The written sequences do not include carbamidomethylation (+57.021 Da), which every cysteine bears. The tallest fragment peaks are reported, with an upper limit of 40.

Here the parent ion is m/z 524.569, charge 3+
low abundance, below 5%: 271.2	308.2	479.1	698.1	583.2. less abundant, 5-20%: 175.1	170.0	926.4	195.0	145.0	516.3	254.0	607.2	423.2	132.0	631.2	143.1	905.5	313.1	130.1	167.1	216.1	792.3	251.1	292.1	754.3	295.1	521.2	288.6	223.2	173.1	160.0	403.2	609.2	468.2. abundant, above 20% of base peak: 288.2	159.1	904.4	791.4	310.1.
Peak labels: a2 (145.0), immonium W (159.1), b2 (173.1), y1 (175.1), y2-NH3 (271.2), y2 (288.2), y3 (403.2), y4 (516.3), y8++ (521.2), y10++ (607.2), y5 (631.2), y6 (791.4), y6 isotope (792.3), y7 (904.4), y7 isotope (905.5)
Possible identities:
- DGWDGHLCDLDIR - confident
Formula: C66H98N20O23S | Monoisotopic mass: 1570.6834 Da | Intensity explained: 62% | Backbone bonds with an ion: 10 of 12 | Order not fixed by the main ion series: D1-G2, D4-G5

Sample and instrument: For digestion, trypsin was used. MS2 fragmentation method: HCD. MS2 resolution: low (0.5 m/z tolerance).